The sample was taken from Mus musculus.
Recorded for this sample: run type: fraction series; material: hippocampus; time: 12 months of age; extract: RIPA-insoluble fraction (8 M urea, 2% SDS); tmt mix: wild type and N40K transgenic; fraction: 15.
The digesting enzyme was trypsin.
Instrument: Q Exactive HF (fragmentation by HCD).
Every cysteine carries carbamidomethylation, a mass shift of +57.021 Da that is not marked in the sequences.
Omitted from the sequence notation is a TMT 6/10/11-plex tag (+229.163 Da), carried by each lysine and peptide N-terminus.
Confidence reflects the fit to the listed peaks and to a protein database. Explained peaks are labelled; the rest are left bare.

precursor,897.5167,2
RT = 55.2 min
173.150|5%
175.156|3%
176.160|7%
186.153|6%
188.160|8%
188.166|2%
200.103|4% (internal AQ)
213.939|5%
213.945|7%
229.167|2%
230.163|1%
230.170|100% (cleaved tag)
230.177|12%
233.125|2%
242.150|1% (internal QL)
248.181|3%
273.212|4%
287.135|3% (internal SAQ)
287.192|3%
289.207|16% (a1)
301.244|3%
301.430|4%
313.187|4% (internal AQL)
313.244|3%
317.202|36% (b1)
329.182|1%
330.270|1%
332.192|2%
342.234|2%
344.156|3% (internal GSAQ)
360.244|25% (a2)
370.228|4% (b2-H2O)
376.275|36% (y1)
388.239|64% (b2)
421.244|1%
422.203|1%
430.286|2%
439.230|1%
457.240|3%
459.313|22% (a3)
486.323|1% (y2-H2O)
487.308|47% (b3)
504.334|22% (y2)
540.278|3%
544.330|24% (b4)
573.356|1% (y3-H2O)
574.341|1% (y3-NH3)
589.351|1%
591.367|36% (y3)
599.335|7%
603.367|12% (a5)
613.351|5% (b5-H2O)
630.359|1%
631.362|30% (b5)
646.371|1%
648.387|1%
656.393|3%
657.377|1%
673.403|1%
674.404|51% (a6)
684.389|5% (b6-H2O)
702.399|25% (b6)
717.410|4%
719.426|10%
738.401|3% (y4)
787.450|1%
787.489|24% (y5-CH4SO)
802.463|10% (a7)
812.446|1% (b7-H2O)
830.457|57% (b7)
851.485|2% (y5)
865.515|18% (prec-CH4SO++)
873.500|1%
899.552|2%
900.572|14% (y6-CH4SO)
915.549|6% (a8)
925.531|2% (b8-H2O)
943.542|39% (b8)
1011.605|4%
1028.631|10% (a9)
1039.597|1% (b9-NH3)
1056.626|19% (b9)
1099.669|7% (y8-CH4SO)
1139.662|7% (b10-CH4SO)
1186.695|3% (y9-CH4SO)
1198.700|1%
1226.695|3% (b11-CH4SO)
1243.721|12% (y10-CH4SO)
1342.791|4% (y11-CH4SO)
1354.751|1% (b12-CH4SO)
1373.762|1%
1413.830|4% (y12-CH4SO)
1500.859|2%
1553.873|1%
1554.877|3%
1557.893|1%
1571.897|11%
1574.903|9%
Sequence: SAVGSAQLLM[Oxidation]SQK (confidence 99%)
Mods: oxidation on M10; Elemental formula: C71[13C]8H138N18[15N]2O24S; Mass error: +3.7 ppm; Explained intensity: 83%; Cleavages seen: 12 of 12